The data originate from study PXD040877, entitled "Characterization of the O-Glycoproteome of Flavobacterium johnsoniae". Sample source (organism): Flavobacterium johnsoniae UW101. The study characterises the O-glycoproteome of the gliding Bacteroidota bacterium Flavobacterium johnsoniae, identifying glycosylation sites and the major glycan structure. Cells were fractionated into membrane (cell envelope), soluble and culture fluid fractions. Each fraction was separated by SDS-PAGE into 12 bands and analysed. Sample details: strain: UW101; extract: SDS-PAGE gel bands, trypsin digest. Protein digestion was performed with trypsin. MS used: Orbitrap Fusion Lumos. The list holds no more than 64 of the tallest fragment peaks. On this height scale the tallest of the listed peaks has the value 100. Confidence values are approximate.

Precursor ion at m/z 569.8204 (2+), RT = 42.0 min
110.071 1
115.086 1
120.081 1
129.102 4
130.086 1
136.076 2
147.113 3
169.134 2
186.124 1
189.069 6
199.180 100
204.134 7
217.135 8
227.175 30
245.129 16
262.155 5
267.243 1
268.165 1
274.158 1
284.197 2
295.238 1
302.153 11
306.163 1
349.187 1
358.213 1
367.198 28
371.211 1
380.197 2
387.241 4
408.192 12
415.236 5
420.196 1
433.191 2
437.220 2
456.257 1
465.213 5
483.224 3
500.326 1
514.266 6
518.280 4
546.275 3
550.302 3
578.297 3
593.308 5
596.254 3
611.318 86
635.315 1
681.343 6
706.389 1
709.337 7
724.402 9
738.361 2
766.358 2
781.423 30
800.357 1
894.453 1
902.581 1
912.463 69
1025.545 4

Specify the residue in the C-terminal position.
Residue: lysine (K).

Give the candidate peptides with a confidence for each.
{"LIMGLPFYGK": "confident"}

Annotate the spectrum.
199.180 = a2, 611.318 = y5, 912.463 = y8, 781.423 = y7, 227.175 = b2, 367.198 = y3, 245.129 = int. PF, 408.192 = int. PFY, 302.153 = int. IMG, 724.402 = y6, 217.135 = int. PF-28, 204.134 = y2, 189.069 = int. MG, 514.266 = y4, 415.236 = b4, 465.213 = int. PFYG, 1025.545 = y9, 129.102 = y1-18, 387.241 = a4, 147.113 = y1, 136.076 = imm(Y), 349.187 = y3-18, 306.163 = y5(2+), 186.124 = y2-18, 358.213 = b3, 268.165 = int. GLP, 130.086 = y1-17, 120.081 = imm(F)

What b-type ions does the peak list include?
b2, b3 and b4.

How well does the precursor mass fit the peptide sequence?
Against the calculated m/z of 569.8201, the error is +0.5 ppm.

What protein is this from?
Chitinase ChiA (chiA, A5FB63), residues 304 to 313.

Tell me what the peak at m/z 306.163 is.
Ion y5(2+) is the peak at m/z 306.163: the last 5 residues (PFYGK), charge 2+.